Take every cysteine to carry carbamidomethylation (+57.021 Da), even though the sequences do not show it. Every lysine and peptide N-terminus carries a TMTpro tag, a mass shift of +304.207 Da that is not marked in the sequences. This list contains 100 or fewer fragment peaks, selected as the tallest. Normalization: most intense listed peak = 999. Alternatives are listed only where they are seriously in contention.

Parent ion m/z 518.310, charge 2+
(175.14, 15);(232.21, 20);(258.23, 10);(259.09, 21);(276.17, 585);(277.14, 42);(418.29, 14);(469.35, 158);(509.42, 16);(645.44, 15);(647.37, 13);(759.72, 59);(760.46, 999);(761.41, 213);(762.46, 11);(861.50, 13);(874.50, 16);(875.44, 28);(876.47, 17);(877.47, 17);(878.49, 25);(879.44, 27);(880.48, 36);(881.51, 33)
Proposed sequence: LGGLDTR (0.65); another sequence or form (0.35)
Peak identities:
175.14: y1
259.09: y2-NH3
276.17: y2
418.29: b1
645.44: b4
760.46: b5
761.41: b5 M+1
861.50: b6

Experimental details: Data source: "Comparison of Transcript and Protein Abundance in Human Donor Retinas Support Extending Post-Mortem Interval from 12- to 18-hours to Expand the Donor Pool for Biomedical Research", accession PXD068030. Species of origin: Homo sapiens. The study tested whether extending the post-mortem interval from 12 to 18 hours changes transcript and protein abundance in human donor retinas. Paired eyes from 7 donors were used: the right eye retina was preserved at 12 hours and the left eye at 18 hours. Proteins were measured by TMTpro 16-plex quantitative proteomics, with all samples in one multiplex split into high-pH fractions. Experimental condition: material: retina (macular punch inferior to fovea); mixed in multiplex: post-mortem interval 12 h and 18 h, 7 donors; fraction: high pH fraction 22% acetonitrile. Digestion: trypsin. MS/MS on Orbitrap Eclipse, fragmentation by CID. Fragment tolerance: 0.5 m/z.